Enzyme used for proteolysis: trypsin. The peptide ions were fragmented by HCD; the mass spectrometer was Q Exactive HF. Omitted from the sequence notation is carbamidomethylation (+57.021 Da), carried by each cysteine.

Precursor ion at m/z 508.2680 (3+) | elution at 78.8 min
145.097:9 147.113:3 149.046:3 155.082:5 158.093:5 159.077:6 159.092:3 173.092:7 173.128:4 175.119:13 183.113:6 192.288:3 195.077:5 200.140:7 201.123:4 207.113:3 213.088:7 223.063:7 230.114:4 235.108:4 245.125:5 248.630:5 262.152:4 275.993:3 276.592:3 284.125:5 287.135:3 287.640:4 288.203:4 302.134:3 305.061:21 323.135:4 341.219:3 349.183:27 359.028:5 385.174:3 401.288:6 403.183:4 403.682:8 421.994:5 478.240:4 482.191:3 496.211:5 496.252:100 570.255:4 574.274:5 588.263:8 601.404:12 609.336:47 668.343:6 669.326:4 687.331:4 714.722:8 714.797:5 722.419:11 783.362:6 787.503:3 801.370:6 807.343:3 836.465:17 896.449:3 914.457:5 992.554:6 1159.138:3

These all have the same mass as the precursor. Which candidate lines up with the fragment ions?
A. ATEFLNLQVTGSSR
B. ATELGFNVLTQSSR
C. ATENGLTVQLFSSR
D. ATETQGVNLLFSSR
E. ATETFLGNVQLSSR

It is D, ATETQGVNLLFSSR.

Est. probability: 0.99
Fragment annotation:
y1+	175.12
y2+	262.15
y3+	349.18
y4+	496.25
y4++	248.63
y5+	609.34
y6+	722.42
y7+	836.47
y9+	992.55
b2+	173.09
b3+	302.13
b4+	403.18
b6+	588.26
b7+	687.33
b8+	801.37
b9+	914.46
y1-NH3+	158.09
y2-NH3+	245.13
y4-H2O+	478.24
b2-H2O+	155.08
b3-H2O+	284.13
b4-H2O+	385.17
b6-H2O+	570.26
b7-H2O+	669.33
b8-H2O+	783.36
b9-H2O+	896.45
a2+	145.10
internal FS-CO	207.11
internal TQ	230.11
internal FS	235.11
internal TQG	287.14
internal NLL	341.22